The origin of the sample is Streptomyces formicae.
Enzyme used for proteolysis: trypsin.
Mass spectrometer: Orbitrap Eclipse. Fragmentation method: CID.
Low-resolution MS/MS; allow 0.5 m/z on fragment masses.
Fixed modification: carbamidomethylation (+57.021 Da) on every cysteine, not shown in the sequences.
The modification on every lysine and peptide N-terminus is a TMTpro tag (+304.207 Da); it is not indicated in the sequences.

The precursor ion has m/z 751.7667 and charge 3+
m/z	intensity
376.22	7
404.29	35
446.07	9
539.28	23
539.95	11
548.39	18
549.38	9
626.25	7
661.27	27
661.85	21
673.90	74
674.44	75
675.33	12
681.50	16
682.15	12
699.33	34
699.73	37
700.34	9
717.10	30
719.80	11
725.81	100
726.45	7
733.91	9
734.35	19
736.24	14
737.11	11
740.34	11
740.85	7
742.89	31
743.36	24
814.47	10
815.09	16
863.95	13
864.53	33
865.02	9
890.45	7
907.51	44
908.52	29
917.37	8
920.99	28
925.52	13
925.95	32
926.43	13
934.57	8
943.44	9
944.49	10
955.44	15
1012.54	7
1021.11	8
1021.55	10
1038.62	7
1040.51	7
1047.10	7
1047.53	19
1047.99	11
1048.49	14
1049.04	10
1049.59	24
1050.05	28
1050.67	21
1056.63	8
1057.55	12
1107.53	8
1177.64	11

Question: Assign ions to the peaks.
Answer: 376.22: a1; 404.29: b1; 539.28: b5(2+); 626.25: y6; 673.90: b8(2+); 814.47: b11(2+); 863.95: b12(2+); 890.45: y9-NH3; 907.51: y9; 908.52: y9 M+1; 920.99: b13(2+); 925.95: y16(2+); 1021.55: b15(2+); 1040.51: b16-H2O(2+); 1050.05: b16(2+)

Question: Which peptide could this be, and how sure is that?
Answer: VPGSKPGDPALVLSNGH [99%]

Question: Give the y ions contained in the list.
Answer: y6, y9 and y16.